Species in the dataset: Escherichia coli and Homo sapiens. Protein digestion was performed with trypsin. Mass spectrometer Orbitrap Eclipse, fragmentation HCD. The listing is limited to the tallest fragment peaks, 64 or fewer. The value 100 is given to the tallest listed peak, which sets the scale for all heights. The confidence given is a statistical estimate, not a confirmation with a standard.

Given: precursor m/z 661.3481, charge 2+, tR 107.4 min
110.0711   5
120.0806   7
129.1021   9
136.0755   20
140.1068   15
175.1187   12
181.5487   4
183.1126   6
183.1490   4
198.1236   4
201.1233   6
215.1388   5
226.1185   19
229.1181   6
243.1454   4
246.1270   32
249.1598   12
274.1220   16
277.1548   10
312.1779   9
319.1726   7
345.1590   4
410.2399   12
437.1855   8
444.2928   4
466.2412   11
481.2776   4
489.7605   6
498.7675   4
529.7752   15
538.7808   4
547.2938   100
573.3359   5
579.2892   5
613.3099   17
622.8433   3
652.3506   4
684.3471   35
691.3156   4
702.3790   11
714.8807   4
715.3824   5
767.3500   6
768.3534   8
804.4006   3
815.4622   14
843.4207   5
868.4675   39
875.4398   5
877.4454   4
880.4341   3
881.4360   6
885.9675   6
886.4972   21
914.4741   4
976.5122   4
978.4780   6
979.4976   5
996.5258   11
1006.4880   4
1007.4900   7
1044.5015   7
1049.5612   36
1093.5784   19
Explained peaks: y1 +R (175.1187), y3 +SG (319.1726), y4 +F (466.2412), y5 +F (613.3099), y6 +A (684.3471), y7 +K[Propionyl] (868.4675), y8 +Q (996.5258), y8^2 (498.7675), y9 +P (1093.5784), y9^2 (547.2938), b2 +LD (229.1181), y8-NH3 (979.4976), y8-H2O^2 (489.7605), y9-NH3^2 (538.7808), a2 (201.1233), int. PQ-CO (198.1236), int. PQ (226.1185), int. PQK[Propionyl] (410.2399), int. PQK[Propionyl]A (481.2776), imm. F (120.0806)
Possible sequences: {"LDPQK[Propionyl]AFFSGR": 0.90}
Mods: propionylation on K5 | Chemical formula: C61H92N16O17 | Calculated mass: 1320.6826 Da | Precursor mass error: -0.7 ppm | Explained intensity: 47% | Backbone bonds with an ion: 8 of 10 | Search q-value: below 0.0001 | From protein: Peroxisomal multifunctional enzyme type 2 (HSD17B4, P51659) | Observed mass: 1320.682 Da